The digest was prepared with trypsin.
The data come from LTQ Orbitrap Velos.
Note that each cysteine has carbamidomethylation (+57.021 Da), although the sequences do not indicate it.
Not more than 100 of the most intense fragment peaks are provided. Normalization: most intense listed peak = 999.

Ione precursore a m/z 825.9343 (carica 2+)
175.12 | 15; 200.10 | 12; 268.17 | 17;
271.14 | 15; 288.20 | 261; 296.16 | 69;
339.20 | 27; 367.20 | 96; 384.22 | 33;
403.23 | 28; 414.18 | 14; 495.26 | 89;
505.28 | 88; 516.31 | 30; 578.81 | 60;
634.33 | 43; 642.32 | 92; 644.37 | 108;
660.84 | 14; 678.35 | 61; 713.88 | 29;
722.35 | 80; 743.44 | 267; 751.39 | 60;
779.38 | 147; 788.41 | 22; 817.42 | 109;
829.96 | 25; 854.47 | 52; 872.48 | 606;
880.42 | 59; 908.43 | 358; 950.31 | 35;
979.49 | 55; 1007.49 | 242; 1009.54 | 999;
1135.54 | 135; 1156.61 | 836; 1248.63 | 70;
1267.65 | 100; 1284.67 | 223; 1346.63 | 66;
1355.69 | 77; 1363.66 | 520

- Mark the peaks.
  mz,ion
1009.54,y8
1156.61,y9
872.48,y7
1363.66,b12
908.43,b8
743.44,y6
288.20,y2
1007.49,b9
1284.67,y10
779.38,b7
1135.54,b10
817.42,precursor-NH3++
644.37,y5
1267.65,y10-NH3
367.20,b4
642.32,b6
495.26,b5
505.28,y8++
1248.63,b11
296.16,b3
1346.63,b12-NH3
678.35,y11++
751.39,a7
578.81,y9++
854.47,y7-H2O
634.33,y10-NH3++
384.22,int(LAAQ)
516.31,y4
713.88,y12++
403.23,y3
339.20,a4
268.17,a3
175.12,y1
271.14,int(AAQ)
414.18,int(FHE)
200.10,int(AQ)

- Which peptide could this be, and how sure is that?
  [Gln->pyro-Glu]-QLAAQFHEVQLDLR - 0.99

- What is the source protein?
  Eukaryotic translation initiation factor 3 subunit F (LOC112284285, A0A7I4FTY4), residues 155 to 168; the same sequence is also encoded elsewhere (other genes: 1).

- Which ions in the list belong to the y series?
  y1, y2, y3, y4, y5, y6, y7, y8, y9, y10, y11 and y12.

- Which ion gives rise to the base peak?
  At m/z 1009.54 the ion is y8, which denotes the last 8 residues (HEVQLDLR), charge 1+.